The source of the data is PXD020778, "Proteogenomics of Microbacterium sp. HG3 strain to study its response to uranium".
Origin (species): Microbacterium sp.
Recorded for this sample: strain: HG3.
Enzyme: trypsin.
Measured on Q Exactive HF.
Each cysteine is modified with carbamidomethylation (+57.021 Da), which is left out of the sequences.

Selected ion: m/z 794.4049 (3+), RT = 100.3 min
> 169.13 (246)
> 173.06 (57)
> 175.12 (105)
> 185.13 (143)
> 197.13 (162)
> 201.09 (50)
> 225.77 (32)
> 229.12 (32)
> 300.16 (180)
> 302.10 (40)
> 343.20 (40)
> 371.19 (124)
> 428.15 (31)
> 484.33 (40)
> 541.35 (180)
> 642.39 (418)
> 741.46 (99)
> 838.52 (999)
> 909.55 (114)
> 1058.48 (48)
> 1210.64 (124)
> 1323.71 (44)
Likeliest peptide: ALDALDGSWEIGDEAPVTGPIVR
Estimated confidence: 99%
Lower-ranked matches: n/a
Chemical formula: C105H165N27O36
Calculated mass: 2380.1911 Da
Mass error: +0.8 ppm
Intensity explained: 97%
Backbone bonds with an ion: 12 of 22
Precursor neutral mass: 2380.193 Da
Order taken from the database: A1-L2, L5-E10, G12-E14, P20-V22
Ions assigned: 169.13 internal PV-28 | 173.06 internal DG | 175.12 y1 | 185.13 b2 | 197.13 internal PV | 201.09 internal EA | 229.12 internal LD | 300.16 b3 | 302.10 internal GDE | 343.20 a4 | 371.19 b4 | 484.33 y4 | 541.35 y5 | 642.39 y6 | 741.46 y7 | 838.52 y8 | 909.55 y9 | 1058.48 b10 | 1210.64 y12